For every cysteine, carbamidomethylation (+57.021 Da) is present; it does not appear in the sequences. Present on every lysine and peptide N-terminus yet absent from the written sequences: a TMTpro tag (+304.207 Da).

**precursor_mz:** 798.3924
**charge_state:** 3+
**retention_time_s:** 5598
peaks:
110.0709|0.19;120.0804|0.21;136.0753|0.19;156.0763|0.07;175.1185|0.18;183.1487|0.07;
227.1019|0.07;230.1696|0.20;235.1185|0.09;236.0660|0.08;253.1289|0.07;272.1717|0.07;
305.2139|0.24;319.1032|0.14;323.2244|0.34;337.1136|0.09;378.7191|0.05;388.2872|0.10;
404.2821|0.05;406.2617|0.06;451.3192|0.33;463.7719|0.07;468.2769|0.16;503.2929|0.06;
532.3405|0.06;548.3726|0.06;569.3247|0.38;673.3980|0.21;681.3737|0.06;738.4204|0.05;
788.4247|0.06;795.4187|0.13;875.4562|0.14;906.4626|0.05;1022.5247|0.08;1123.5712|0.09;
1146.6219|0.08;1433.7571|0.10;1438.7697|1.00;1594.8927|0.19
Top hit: YTPEQDTMTFSDGLTLNR [high]
Modified residues: only the fixed ones
Molecular formula: C97[13C]7H162N24[15N]2O36S
Calculated monoisotopic mass: 2392.1541 Da
Precursor error: +0.5 ppm
Backbone bonds with an ion: 10 of 17
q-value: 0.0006
Annotation:
120.0804 → imm F
136.0753 → imm Y
175.1185 → y1
305.2139 → intact tag
468.2769 → b1
503.2929 → y4
569.3247 → b2
673.3980 → y6
788.4247 → y7
795.4187 → b4
875.4562 → y8
1022.5247 → y9
1123.5712 → y10

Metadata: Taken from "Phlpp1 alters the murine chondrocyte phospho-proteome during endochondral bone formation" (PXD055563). The sample under study is from Mus musculus. Recorded for this sample: material: chondrocytes; extract: total protein (unenriched); fraction: 09. Proteins were cut into peptides with trypsin. The mass spectrometer used for acquisition was Orbitrap Fusion Lumos.